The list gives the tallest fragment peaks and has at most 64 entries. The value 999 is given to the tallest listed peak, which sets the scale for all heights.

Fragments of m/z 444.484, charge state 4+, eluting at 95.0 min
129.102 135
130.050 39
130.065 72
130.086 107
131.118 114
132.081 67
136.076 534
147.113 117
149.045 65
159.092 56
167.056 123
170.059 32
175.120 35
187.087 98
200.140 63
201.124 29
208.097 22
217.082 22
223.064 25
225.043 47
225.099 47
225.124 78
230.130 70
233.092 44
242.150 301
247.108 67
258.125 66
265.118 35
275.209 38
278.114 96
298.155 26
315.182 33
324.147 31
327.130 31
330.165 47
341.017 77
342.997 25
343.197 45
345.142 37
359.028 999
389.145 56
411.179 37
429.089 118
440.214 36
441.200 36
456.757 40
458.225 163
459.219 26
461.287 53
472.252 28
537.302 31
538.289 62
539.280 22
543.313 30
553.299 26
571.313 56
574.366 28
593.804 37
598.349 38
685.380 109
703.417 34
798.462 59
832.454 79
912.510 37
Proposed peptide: LQTDLEYNLSHWKK 0.99
Modified residues: none
Calculated mass: 1773.9050 Da
Bonds covered: 12 of 13
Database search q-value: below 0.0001
Protein match: Large ribosomal subunit protein mL43 (LtaPh_3120200, A0A640KQ43)
Location: 190-203
Measured neutral mass: 1773.907 Da
Stretches of unproven order: L1-Q2
Ion assignments:
* 129.102 = y1-18
* 130.086 = y1-17
* 136.076 = Imm-Y
* 147.113 = y1
* 159.092 = Imm-W
* 225.124 = b2-17
* 242.150 = b2
* 275.209 = y2
* 327.130 = int. QTD-18
* 330.165 = int. TDL
* 343.197 = b3
* 345.142 = int. QTD
* 411.179 = int. SHW
* 440.214 = b4-18
* 441.200 = b4-17
* 456.757 = y7^2+
* 458.225 = b4
* 461.287 = y3
* 538.289 = y8^2+
* 543.313 = a5
* 553.299 = b5-18
* 571.313 = b5
* 593.804 = y9-18^2+
* 598.349 = y4
* 685.380 = y5
* 798.462 = y6
* 912.510 = y7

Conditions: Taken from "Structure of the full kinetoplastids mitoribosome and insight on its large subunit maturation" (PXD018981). Species listed for the study: Leishmania tarentolae and Trypanosoma cruzi cruzi. Digest: trypsin. These are HCD spectra acquired on Q Exactive.